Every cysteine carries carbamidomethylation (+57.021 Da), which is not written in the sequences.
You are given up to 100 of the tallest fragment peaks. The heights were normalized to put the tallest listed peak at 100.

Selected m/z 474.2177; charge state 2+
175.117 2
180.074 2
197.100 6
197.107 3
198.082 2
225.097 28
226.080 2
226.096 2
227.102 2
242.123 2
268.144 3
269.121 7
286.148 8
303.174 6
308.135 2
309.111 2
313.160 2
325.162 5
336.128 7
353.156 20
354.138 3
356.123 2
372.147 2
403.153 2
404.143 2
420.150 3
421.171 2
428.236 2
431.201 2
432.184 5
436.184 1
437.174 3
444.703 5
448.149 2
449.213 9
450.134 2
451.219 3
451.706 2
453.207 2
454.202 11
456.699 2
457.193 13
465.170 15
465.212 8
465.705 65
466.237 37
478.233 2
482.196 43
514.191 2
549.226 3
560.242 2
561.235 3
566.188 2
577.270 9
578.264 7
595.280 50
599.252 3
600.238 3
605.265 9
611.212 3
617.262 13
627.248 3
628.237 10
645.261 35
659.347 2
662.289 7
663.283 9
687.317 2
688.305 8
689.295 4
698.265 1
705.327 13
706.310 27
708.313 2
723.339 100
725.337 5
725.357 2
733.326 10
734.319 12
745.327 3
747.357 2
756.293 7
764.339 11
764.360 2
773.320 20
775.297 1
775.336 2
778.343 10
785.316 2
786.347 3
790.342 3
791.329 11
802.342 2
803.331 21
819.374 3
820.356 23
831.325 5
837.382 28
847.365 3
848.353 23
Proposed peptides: no peptide assigned
Measured neutral mass: 946.421 Da

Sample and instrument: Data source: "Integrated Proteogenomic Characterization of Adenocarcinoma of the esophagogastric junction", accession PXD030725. The biological material was derived from Homo sapiens. Sample conditions: material: esophagogastric junction tissue. Proteins were digested with trypsin. The instrument was autoflex.